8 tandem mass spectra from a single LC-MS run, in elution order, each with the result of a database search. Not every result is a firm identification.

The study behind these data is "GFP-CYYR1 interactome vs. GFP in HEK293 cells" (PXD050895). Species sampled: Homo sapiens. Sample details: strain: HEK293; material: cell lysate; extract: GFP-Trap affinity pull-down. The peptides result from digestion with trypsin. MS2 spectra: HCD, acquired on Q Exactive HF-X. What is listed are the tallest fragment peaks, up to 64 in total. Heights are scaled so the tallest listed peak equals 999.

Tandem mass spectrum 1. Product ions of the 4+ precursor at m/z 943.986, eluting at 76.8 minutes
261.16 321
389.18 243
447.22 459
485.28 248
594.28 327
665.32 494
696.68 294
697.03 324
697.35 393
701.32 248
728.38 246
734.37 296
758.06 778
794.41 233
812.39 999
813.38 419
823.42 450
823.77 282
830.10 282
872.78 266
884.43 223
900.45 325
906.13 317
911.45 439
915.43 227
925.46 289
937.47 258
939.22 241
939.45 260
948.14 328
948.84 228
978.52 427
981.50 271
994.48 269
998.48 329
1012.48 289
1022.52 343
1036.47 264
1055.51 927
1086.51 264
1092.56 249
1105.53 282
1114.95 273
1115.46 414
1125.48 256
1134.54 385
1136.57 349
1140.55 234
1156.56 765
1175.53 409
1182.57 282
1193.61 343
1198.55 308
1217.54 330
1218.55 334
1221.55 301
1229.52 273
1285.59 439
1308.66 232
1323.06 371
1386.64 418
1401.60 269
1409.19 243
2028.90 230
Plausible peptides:
  LIEGLSHEVIVSAACGRNHTLALTETGSVFAFGENK with an M+2 precursor (85%)
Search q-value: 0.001
Assigned peaks:
261.16 321 y2
389.18 243 n/a
447.22 459 y4
485.28 248 n/a
594.28 327 y5
665.32 494 y6
696.68 294 b20(3+)
697.03 324 n/a
697.35 393 n/a
701.32 248 n/a
728.38 246 n/a
734.37 296 b21(3+)
758.06 778 b22(3+)
794.41 233 n/a
812.39 999 y7
813.38 419 n/a
823.42 450 n/a
823.77 282 n/a
830.10 282 n/a
872.78 266 n/a
884.43 223 y17-NH3(2+)
900.45 325 n/a
906.13 317 b26(3+)
911.45 439 y8
915.43 227 n/a
925.46 289 b18(2+)
937.47 258 n/a
939.22 241 prec-NH3(4+)
939.45 260 n/a
948.14 328 n/a
948.84 228 n/a
978.52 427 b9
981.50 271 n/a
994.48 269 n/a
998.48 329 y9
1012.48 289 n/a
1022.52 343 n/a
1036.47 264 n/a
1055.51 927 y10
1086.51 264 n/a
1092.56 249 b21-NH3(2+)
1105.53 282 n/a
1114.95 273 n/a
1115.46 414 n/a
1125.48 256 n/a
1134.54 385 n/a
1136.57 349 b22(2+)
1140.55 234 n/a
1156.56 765 y11
1175.53 409 n/a
1182.57 282 n/a
1193.61 343 n/a
1198.55 308 n/a
1217.54 330 n/a
1218.55 334 n/a
1221.55 301 n/a
1229.52 273 n/a
1285.59 439 y12
1308.66 232 n/a
1323.06 371 n/a
1386.64 418 y13
1401.60 269 n/a
1409.19 243 n/a
2028.90 230 n/a

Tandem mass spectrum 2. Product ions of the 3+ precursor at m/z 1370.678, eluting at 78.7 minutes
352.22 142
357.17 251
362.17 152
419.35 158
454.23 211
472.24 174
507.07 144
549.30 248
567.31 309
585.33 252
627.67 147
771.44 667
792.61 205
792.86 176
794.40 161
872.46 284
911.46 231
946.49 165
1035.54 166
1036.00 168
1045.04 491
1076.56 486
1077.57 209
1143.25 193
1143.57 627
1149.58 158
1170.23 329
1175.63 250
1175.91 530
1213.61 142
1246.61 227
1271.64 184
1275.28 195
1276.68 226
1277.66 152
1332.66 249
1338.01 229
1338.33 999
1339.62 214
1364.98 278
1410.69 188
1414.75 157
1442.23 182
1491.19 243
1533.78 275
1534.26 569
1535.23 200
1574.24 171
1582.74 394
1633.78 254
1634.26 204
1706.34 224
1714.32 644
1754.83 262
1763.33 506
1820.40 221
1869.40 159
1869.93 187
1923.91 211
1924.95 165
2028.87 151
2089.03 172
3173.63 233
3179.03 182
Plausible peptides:
  TVSSPIPYTPSPSSSRPIS(+79.97)PGLSYASHTVGFTPPTSLTR (35%)
  TVSSPIPYTPS(+79.97)PSSSRPISPGLSYASHTVGFTPPTSLTR (30%)
  TVSSPIPYTPSPS(+79.97)SSRPISPGLSYASHTVGFTPPTSLTR (10%)
  TVSSPIPYTPSPSS(+79.97)SRPISPGLSYASHTVGFTPPTSLTR (10%)
Assigned peaks (best match):
352.22 142 n/a
357.17 251 b4-H2O
362.17 152 internal-PYT
419.35 158 n/a
454.23 211 b5-H2O
472.24 174 b5
507.07 144 n/a
549.30 248 n/a
567.31 309 b6-H2O
585.33 252 b6
627.67 147 n/a
771.44 667 y7
792.61 205 n/a
792.86 176 n/a
794.40 161 n/a
872.46 284 n/a
911.46 231 y17(2+)
946.49 165 b9
1035.54 166 n/a
1036.00 168 n/a
1045.04 491 y20(2+)
1076.56 486 y10
1077.57 209 n/a
1143.25 193 n/a
1143.57 627 n/a
1149.58 158 n/a
1170.23 329 n/a
1175.63 250 y11
1175.91 530 n/a
1213.61 142 n/a
1246.61 227 n/a
1271.64 184 n/a
1275.28 195 n/a
1276.68 226 y12
1277.66 152 n/a
1332.66 249 n/a
1338.01 229 prec-H3PO4(3+)
1338.33 999 n/a
1339.62 214 n/a
1364.98 278 prec-NH3(3+)
1410.69 188 n/a
1414.75 157 n/a
1442.23 182 y27(2+)
1491.19 243 n/a
1533.78 275 y30-H3PO4(2+)
1534.26 569 y29(2+)
1535.23 200 n/a
1574.24 171 y30-NH3(2+)
1582.74 394 n/a
1633.78 254 n/a
1634.26 204 n/a
1706.34 224 y32-NH3(2+)
1714.32 644 n/a
1754.83 262 y33-NH3(2+)
1763.33 506 y33(2+)
1820.40 221 n/a
1869.40 159 n/a
1869.93 187 n/a
1923.91 211 n/a
1924.95 165 n/a
2028.87 151 n/a
2089.03 172 y20
3173.63 233 n/a
3179.03 182 n/a

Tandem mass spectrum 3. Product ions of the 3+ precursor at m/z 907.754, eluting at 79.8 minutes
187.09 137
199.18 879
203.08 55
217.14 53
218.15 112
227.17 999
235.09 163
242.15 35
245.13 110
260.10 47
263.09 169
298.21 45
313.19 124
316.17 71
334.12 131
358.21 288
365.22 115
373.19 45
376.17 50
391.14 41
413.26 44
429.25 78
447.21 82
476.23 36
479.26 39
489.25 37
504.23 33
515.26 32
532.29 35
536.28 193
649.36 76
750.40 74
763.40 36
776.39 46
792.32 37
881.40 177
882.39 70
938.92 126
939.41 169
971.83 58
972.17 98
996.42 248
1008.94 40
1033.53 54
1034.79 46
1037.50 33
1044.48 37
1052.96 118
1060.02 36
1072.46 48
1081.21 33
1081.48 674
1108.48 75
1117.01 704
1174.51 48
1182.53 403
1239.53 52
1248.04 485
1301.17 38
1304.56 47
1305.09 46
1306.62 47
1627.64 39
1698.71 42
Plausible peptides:
  LLMM(+15.99)AGIDDCYT(-18.01)SARGCTATLGNFAK (10%)
  LLMM(+15.99)AGIDDCYTSARGCT(-18.01)ATLGNFAK (10%)
  LLMM(+15.99)AGID(-18.01)DCYTSARGCTATLGNFAK (5%)
  LLMM(+15.99)AGIDD(-18.01)CYTSARGCTATLGNFAK (5%)
Assigned peaks (best match):
187.09 137 n/a
199.18 879 a2
203.08 55 n/a
217.14 53 internal-LM-CO
218.15 112 y2
227.17 999 b2
235.09 163 n/a
242.15 35 internal-AGI
245.13 110 internal-LM
260.10 47 n/a
263.09 169 n/a
298.21 45 n/a
313.19 124 n/a
316.17 71 n/a
334.12 131 n/a
358.21 288 b3
365.22 115 y3
373.19 45 n/a
376.17 50 n/a
391.14 41 n/a
413.26 44 n/a
429.25 78 n/a
447.21 82 n/a
476.23 36 n/a
479.26 39 y4
489.25 37 n/a
504.23 33 n/a
515.26 32 n/a
532.29 35 n/a
536.28 193 y5
649.36 76 y6
750.40 74 y7
763.40 36 n/a
776.39 46 n/a
792.32 37 n/a
881.40 177 n/a
882.39 70 n/a
938.92 126 n/a
939.41 169 n/a
971.83 58 n/a
972.17 98 n/a
996.42 248 n/a
1008.94 40 n/a
1033.53 54 n/a
1034.79 46 n/a
1037.50 33 n/a
1044.48 37 n/a
1052.96 118 n/a
1060.02 36 n/a
1072.46 48 n/a
1081.21 33 n/a
1081.48 674 n/a
1108.48 75 n/a
1117.01 704 n/a
1174.51 48 n/a
1182.53 403 y23(2+)
1239.53 52 y24-NH3(2+)
1248.04 485 y24(2+)
1301.17 38 n/a
1304.56 47 y25(2+)
1305.09 46 n/a
1306.62 47 n/a
1627.64 39 n/a
1698.71 42 n/a

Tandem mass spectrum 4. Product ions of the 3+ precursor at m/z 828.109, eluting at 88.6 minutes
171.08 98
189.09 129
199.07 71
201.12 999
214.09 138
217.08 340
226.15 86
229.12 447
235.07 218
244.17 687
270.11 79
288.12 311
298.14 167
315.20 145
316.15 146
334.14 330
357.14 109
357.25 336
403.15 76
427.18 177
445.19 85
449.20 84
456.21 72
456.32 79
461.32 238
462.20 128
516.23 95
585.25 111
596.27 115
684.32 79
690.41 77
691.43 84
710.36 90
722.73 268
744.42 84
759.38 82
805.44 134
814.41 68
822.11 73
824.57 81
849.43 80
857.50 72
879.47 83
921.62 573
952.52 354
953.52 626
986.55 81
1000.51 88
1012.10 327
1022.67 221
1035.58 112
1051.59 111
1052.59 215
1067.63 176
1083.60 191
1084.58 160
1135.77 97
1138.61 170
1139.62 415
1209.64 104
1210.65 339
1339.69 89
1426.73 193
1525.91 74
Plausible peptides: none found

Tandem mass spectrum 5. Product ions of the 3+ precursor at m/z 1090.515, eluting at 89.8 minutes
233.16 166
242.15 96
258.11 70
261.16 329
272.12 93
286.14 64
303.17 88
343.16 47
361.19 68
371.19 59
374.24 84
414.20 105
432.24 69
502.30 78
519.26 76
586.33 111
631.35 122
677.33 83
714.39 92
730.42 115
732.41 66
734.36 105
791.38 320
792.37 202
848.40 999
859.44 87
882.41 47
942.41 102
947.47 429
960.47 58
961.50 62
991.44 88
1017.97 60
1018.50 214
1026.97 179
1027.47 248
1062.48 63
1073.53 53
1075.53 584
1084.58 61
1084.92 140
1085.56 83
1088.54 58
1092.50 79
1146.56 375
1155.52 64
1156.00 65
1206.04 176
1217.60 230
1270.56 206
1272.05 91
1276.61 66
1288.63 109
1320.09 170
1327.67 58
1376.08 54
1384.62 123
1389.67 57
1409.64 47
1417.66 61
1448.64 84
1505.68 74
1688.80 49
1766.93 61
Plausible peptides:
  FLLQEVETQEGLGDAEAEAAAGAVGGGGTSAWR plus a sodium ion in place of a proton (+21.982 Da), site not determined (90%)
Assigned peaks:
233.16 166 a2
242.15 96 internal-LQ
258.11 70 internal-QE
261.16 329 b2
272.12 93 internal-AEA
286.14 64 n/a
303.17 88 n/a
343.16 47 internal-AEAA
361.19 68 y2
371.19 59 internal-LQE
374.24 84 b3
414.20 105 n/a
432.24 69 y3
502.30 78 b4
519.26 76 y4
586.33 111 n/a
631.35 122 b5
677.33 83 y6
714.39 92 n/a
730.42 115 b6
732.41 66 n/a
734.36 105 y7
791.38 320 y8
792.37 202 n/a
848.40 999 y9
859.44 87 b7
882.41 47 n/a
942.41 102 n/a
947.47 429 y10
960.47 58 n/a
961.50 62 n/a
991.44 88 n/a
1017.97 60 y23-H2O(2+)
1018.50 214 y11
1026.97 179 y23(2+)
1027.47 248 y23(2+) iso1
1062.48 63 n/a
1073.53 53 n/a
1075.53 584 y12
1084.58 61 n/a
1084.92 140 n/a
1085.56 83 n/a
1088.54 58 n/a
1092.50 79 n/a
1146.56 375 y13
1155.52 64 y25(2+)
1156.00 65 n/a
1206.04 176 y26(2+)
1217.60 230 b10
1270.56 206 y27(2+)
1272.05 91 n/a
1276.61 66 n/a
1288.63 109 y15
1320.09 170 y28(2+)
1327.67 58 n/a
1376.08 54 n/a
1384.62 123 y29(2+)
1389.67 57 n/a
1409.64 47 n/a
1417.66 61 y16
1448.64 84 y30(2+)
1505.68 74 n/a
1688.80 49 y19
1766.93 61 n/a

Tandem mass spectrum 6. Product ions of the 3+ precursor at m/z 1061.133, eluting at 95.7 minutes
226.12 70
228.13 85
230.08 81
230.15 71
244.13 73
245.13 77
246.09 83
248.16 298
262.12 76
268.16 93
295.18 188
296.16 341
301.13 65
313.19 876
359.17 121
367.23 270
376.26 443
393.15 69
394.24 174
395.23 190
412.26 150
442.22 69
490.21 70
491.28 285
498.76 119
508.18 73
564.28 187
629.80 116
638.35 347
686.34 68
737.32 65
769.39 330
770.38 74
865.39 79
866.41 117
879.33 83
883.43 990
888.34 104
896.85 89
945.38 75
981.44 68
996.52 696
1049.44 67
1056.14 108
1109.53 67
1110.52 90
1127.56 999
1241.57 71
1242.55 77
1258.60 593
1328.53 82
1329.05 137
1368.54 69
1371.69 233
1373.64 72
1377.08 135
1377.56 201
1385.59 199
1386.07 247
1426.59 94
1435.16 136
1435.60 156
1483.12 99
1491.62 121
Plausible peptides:
  QALVNCNW(+15.99)SSFND(-18.01)ETCLMMINMFDKTK (40%)
Assigned peaks:
226.12 70 n/a
228.13 85 internal-IN
230.08 81 n/a
230.15 71 y2-H2O
244.13 73 internal-DK
245.13 77 internal-LM
246.09 83 internal-NM
248.16 298 y2
262.12 76 internal-FN
268.16 93 n/a
295.18 188 b3-H2O
296.16 341 b3-NH3
301.13 65 n/a
313.19 876 b3
359.17 121 internal-MIN
367.23 270 n/a
376.26 443 y3
393.15 69 n/a
394.24 174 b4-H2O
395.23 190 b4-NH3
412.26 150 b4
442.22 69 y7(2+)
490.21 70 internal-MMIN
491.28 285 y4
498.76 119 y8(2+)
508.18 73 internal-NMFD
564.28 187 y9(2+)
629.80 116 y10(2+)
638.35 347 y5
686.34 68 y11(2+)
737.32 65 n/a
769.39 330 y6
770.38 74 n/a
865.39 79 n/a
866.41 117 y7-NH3
879.33 83 n/a
883.43 990 y7
888.34 104 n/a
896.85 89 n/a
945.38 75 n/a
981.44 68 n/a
996.52 696 y8
1049.44 67 n/a
1056.14 108 n/a
1109.53 67 n/a
1110.52 90 n/a
1127.56 999 y9
1241.57 71 y10-NH3
1242.55 77 n/a
1258.60 593 y10
1328.53 82 n/a
1329.05 137 n/a
1368.54 69 n/a
1371.69 233 y11
1373.64 72 n/a
1377.08 135 n/a
1377.56 201 n/a
1385.59 199 y23(2+)
1386.07 247 n/a
1426.59 94 y24-NH3(2+)
1435.16 136 n/a
1435.60 156 n/a
1483.12 99 y25-NH3(2+)
1491.62 121 n/a

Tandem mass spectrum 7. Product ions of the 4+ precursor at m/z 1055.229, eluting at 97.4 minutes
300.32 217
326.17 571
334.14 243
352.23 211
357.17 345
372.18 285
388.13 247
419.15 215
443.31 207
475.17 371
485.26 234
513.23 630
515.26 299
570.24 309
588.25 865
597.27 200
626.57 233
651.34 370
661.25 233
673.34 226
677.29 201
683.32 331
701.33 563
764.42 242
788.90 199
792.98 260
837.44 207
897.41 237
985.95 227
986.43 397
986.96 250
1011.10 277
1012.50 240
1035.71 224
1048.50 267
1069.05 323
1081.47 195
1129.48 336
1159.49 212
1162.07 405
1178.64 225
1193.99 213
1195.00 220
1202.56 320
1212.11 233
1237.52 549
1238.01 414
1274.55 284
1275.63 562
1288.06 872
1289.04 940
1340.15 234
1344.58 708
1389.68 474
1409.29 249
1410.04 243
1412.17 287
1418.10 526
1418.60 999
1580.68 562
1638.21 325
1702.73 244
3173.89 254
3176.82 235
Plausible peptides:
  LSEEEILEN(+0.98)PDLFLTSEATDYGRQLHDDYFYHDEL (40%)
Assigned peaks:
300.32 217 n/a
326.17 571 internal-PDL
334.14 243 n/a
352.23 211 n/a
357.17 345 n/a
372.18 285 internal-EEI
388.13 247 internal-EEE
419.15 215 n/a
443.31 207 n/a
475.17 371 internal-SEEE
485.26 234 n/a
513.23 630 y4
515.26 299 n/a
570.24 309 b5-H2O
588.25 865 b5
597.27 200 n/a
626.57 233 n/a
651.34 370 n/a
661.25 233 n/a
673.34 226 a6
677.29 201 n/a
683.32 331 b6-H2O
701.33 563 b6
764.42 242 n/a
788.90 199 n/a
792.98 260 n/a
837.44 207 n/a
897.41 237 n/a
985.95 227 y15(2+)
986.43 397 y7
986.96 250 n/a
1011.10 277 n/a
1012.50 240 n/a
1035.71 224 n/a
1048.50 267 n/a
1069.05 323 n/a
1081.47 195 n/a
1129.48 336 y18(2+)
1159.49 212 n/a
1162.07 405 n/a
1178.64 225 n/a
1193.99 213 y19(2+)
1195.00 220 n/a
1202.56 320 n/a
1212.11 233 n/a
1237.52 549 y20(2+)
1238.01 414 n/a
1274.55 284 n/a
1275.63 562 n/a
1288.06 872 y21(2+)
1289.04 940 n/a
1340.15 234 n/a
1344.58 708 y22(2+)
1389.68 474 n/a
1409.29 249 n/a
1410.04 243 n/a
1412.17 287 n/a
1418.10 526 y23(2+)
1418.60 999 y23(2+) iso1
1580.68 562 y26(2+)
1638.21 325 y27(2+)
1702.73 244 y28(2+)
3173.89 254 n/a
3176.82 235 n/a

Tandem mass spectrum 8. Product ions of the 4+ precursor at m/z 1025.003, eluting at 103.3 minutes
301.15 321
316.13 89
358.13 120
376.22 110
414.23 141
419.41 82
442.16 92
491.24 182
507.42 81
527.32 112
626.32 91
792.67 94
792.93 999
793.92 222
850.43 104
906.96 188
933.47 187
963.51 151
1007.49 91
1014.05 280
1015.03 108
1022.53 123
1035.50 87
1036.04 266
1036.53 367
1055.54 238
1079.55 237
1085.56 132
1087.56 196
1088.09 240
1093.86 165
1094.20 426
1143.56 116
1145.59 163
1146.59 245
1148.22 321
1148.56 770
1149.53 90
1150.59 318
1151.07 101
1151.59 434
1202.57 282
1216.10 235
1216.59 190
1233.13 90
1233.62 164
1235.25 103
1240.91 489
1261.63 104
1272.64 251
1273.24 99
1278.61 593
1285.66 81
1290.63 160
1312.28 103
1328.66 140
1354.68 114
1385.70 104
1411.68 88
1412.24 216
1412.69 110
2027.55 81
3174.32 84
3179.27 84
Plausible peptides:
  YVIDYYDGGEVNKDYQFTILDVRPALDSLSAVWDR with an M+1 precursor (75%)
  YVIDYYDGGEVN(+0.98)KDYQFTILDVRPALDSLSAVWDR (15%)
Assigned peaks (best match):
301.15 321 n/a
316.13 89 n/a
358.13 120 n/a
376.22 110 b3
414.23 141 n/a
419.41 82 n/a
442.16 92 n/a
491.24 182 b4
507.42 81 n/a
527.32 112 n/a
626.32 91 n/a
792.67 94 n/a
792.93 999 y14(2+)
793.92 222 n/a
850.43 104 y15(2+)
906.96 188 y16(2+)
933.47 187 y8
963.51 151 y17(2+)
1007.49 91 n/a
1014.05 280 y18(2+)
1015.03 108 n/a
1022.53 123 n/a
1035.50 87 n/a
1036.04 266 n/a
1036.53 367 y27(3+)
1055.54 238 y28(3+)
1079.55 237 n/a
1085.56 132 n/a
1087.56 196 y19(2+)
1088.09 240 n/a
1093.86 165 y29(3+)
1094.20 426 y29(3+) iso1
1143.56 116 y10-H2O
1145.59 163 n/a
1146.59 245 n/a
1148.22 321 y30(3+)
1148.56 770 y30(3+) iso1
1149.53 90 n/a
1150.59 318 n/a
1151.07 101 n/a
1151.59 434 y20(2+)
1202.57 282 y31(3+)
1216.10 235 n/a
1216.59 190 n/a
1233.13 90 y21(2+)
1233.62 164 n/a
1235.25 103 n/a
1240.91 489 y32(3+)
1261.63 104 n/a
1272.64 251 n/a
1273.24 99 n/a
1278.61 593 y33(3+)
1285.66 81 n/a
1290.63 160 y22(2+)
1312.28 103 n/a
1328.66 140 n/a
1354.68 114 y23(2+)
1385.70 104 n/a
1411.68 88 n/a
1412.24 216 n/a
1412.69 110 n/a
2027.55 81 n/a
3174.32 84 n/a
3179.27 84 n/a